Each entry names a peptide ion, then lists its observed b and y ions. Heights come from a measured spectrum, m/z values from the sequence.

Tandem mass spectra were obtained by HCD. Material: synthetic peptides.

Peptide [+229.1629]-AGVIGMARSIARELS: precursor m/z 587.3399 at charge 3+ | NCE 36
106.050 ... 11 <y1>
219.134 ... 9 <y2>
301.207 ... 16 <b1>
358.229 ... 16 <b2>
457.297 ... 86 <b3>
493.294 ... 36 <b8^2>
504.278 ... 7 <y4>
536.810 ... 9 <b9^2>
570.381 ... 27 <b4>
575.315 ... 36 <y5>
593.352 ... 23 <b10^2>
595.819 ... 11 <y11^2>
627.403 ... 100 <b5>
628.871 ... 41 <b11^2>
652.361 ... 9 <y12^2>
688.399 ... 25 <y6>
730.406 ... 50 <y14^2>
758.443 ... 48 <b6>
775.431 ... 66 <y7>
829.480 ... 11 <b7>

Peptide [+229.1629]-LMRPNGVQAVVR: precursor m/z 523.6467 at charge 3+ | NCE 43
175.119 ... 92 <y1>
187.132 ... 2 <y3^2>
274.187 ... 12 <y2>
315.702 ... 9 <b3^2>
343.254 ... 35 <b1>
373.256 ... 11 <y3>
421.249 ... 4 <b5^2>
421.746 ... 2 <y8^2>
444.293 ... 27 <y4>
449.760 ... 13 <b6^2>
470.272 ... 4 <y9^2>
474.295 ... 28 <b2>
499.294 ... 22 <b7^2>
548.323 ... 2 <y10^2>
563.324 ... 100 <b8^2>
572.352 ... 40 <y5>
598.842 ... 57 <b9^2>
613.843 ... 6 <y11^2>
630.396 ... 2 <b3>
648.376 ... 13 <b10^2>
671.420 ... 9 <y6>
727.449 ... 1 <b4>
728.441 ... 17 <y7>
842.484 ... 13 <y8>
939.537 ... 41 <y9>
997.581 ... 4 <b7>
1125.640 ... 3 <b8>
1196.677 ... 4 <b9>

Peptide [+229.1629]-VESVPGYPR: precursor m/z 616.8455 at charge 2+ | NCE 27
175.119 ... 28 <y1>
272.172 ... 33 <y2>
329.239 ... 76 <b1>
435.235 ... 4 <y3>
458.281 ... 52 <b2>
492.257 ... 4 <y4>
545.313 ... 35 <b3>
589.309 ... 67 <y5>
644.382 ... 100 <b4>
688.378 ... 9 <y6>
775.410 ... 32 <y7>
798.456 ... 23 <b6>
904.452 ... 39 <y8>
961.519 ... 41 <b7>
1058.572 ... 5 <b8>

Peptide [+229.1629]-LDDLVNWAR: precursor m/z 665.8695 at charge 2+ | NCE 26
175.119 ... 46 <y1>
246.156 ... 5 <y2>
343.254 ... 21 <b1>
432.235 ... 5 <y3>
458.281 ... 45 <b2>
546.278 ... 5 <y4>
573.308 ... 100 <b3>
686.392 ... 12 <b4>
758.431 ... 79 <y6>
785.461 ... 17 <b5>
873.458 ... 28 <y7>
899.504 ... 21 <b6>
988.485 ... 15 <y8>
1085.583 ... 8 <b7>
1156.620 ... 18 <b8>

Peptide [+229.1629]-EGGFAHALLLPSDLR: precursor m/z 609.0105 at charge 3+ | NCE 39
175.119 ... 15 <y1>
288.203 ... 91 <y2>
294.161 ... 1 <y5^2>
359.213 ... 3 <b1>
403.230 ... 2 <y3>
414.714 ... 100 <b6^2>
450.232 ... 78 <b7^2>
473.256 ... 10 <b3>
490.262 ... 2 <y4>
506.774 ... 21 <b8^2>
563.316 ... 4 <b9^2>
587.315 ... 31 <y5>
620.324 ... 31 <b4>
691.361 ... 81 <b5>
700.399 ... 15 <y6>
813.483 ... 15 <y7>
828.420 ... 2 <b6>
899.457 ... 1 <b7>
926.567 ... 12 <y8>
997.604 ... 10 <y9>

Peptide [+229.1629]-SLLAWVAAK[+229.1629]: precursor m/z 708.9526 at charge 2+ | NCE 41
317.202 ... 88 <b1>
376.276 ... 54 <y1>
430.286 ... 100 <b2>
447.313 ... 47 <y2>
518.350 ... 71 <y3>
543.370 ... 92 <b3>
614.407 ... 100 <b4>
617.418 ... 37 <y4>
800.487 ... 33 <b5>
803.498 ... 21 <y5>
874.535 ... 17 <y6>
899.555 ... 17 <b6>
970.592 ... 9 <b7>
987.619 ... 6 <y7>
1041.629 ... 3 <b8>
1100.703 ... 2 <y8>

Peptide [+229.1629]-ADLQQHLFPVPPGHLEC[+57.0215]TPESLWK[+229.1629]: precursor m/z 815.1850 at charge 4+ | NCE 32
376.276 ... 7 <y1>
416.234 ... 2 <b2>
461.751 ... 34 <b6^2>
494.787 ... 3 <y6^2>
518.293 ... 29 <b7^2>
529.318 ... 2 <b3>
562.355 ... 8 <y2>
589.656 ... 6 <b14^3>
591.827 ... 23 <b8^2>
627.351 ... 3 <b15^3>
640.353 ... 2 <b9^2>
657.377 ... 4 <b4>
670.365 ... 6 <b16^3>
675.439 ... 2 <y3>
689.888 ... 9 <b10^2>
723.709 ... 2 <b17^3>
757.391 ... 2 <b18^3>
762.471 ... 5 <y4>
785.435 ... 14 <b5>
815.451 ... 100 <b13^2>
832.756 ... 1 <b20^3>
843.430 ... 2 <y12^2>
883.981 ... 2 <b14^2>
891.514 ... 1 <y5>
891.956 ... 1 <y13^2>
922.494 ... 2 <b6>
940.482 ... 45 <y14^2>
988.567 ... 20 <y6>
990.017 ... 1 <y15^2>
1035.578 ... 2 <b7>
1038.543 ... 8 <y16^2>
1089.614 ... 3 <y7>
1112.077 ... 8 <y17^2>
1168.619 ... 1 <y18^2>
1182.647 ... 2 <b8>
1249.645 ... 4 <y8>
1378.687 ... 4 <y9>
1491.771 ... 1 <y10>

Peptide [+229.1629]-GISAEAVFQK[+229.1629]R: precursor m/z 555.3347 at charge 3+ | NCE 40
175.119 ... 84 <y1>
266.692 ... 4 <y2^2>
287.192 ... 23 <b1>
400.276 ... 23 <b2>
404.256 ... 10 <y4^2>
453.790 ... 5 <y5^2>
487.308 ... 26 <b3>
489.308 ... 46 <y6^2>
553.830 ... 5 <y7^2>
558.345 ... 51 <b4>
589.348 ... 9 <y8^2>
632.864 ... 31 <y9^2>
687.387 ... 100 <b5>
689.406 ... 17 <y10^2>
745.443 ... 32 <b10^2>
758.425 ... 82 <b6>
807.504 ... 17 <y4>
857.493 ... 27 <b7>
906.572 ... 6 <y5>
977.609 ... 11 <y6>
1004.561 ... 6 <b8>
1106.652 ... 7 <y7>
1177.689 ... 8 <y8>
1264.721 ... 4 <y9>

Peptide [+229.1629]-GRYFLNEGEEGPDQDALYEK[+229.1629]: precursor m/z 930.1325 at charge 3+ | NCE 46
222.150 ... 21 <b2^2>
287.192 ... 13 <b1>
303.682 ... 5 <b3^2>
376.276 ... 100 <y1>
377.216 ... 6 <b4^2>
433.758 ... 5 <b5^2>
443.293 ... 20 <b2>
490.779 ... 18 <b6^2>
505.318 ... 57 <y2>
555.301 ... 20 <b7^2>
583.811 ... 21 <b8^2>
606.356 ... 7 <b3>
648.333 ... 19 <b9^2>
668.382 ... 56 <y3>
712.854 ... 8 <b10^2>
741.365 ... 8 <b11^2>
753.424 ... 11 <b4>
781.466 ... 17 <y4>
847.405 ... 8 <b13^2>
852.503 ... 14 <y5>
866.509 ... 10 <b5>
967.530 ... 6 <y6>
968.947 ... 2 <b15^2>
980.552 ... 12 <b6>
1109.594 ... 8 <b7>
1166.616 ... 6 <b8>
1295.658 ... 9 <b9>
1424.701 ... 5 <b10>
1481.722 ... 3 <b11>

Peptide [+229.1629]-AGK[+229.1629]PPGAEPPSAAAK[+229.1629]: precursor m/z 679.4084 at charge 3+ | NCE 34
301.207 ... 5 <b1>
358.247 ... 15 <b3^2>
376.276 ... 13 <y1>
387.240 ... 12 <y6^2>
406.773 ... 3 <b4^2>
435.766 ... 97 <y7^2>
447.313 ... 11 <y2>
483.810 ... 8 <b6^2>
518.350 ... 11 <y3>
519.329 ... 17 <b7^2>
583.850 ... 100 <b8^2>
589.387 ... 7 <y4>
632.377 ... 36 <b9^2>
661.369 ... 16 <y12^2>
676.419 ... 10 <y5>
715.487 ... 18 <b3>
724.419 ... 3 <b11^2>
759.938 ... 5 <b12^2>
773.472 ... 23 <y6>
795.456 ... 4 <b13^2>
830.975 ... 3 <b14^2>
839.998 ... 1 <y13^2>
868.509 ... 4 <y14^2>
870.525 ... 38 <y7>
966.614 ... 1 <b6>
999.567 ... 3 <y8>
1037.651 ... 4 <b7>
1070.604 ... 1 <y9>
1127.626 ... 1 <y10>
1166.693 ... 16 <b8>
1224.679 ... 1 <y11>
1321.731 ... 3 <y12>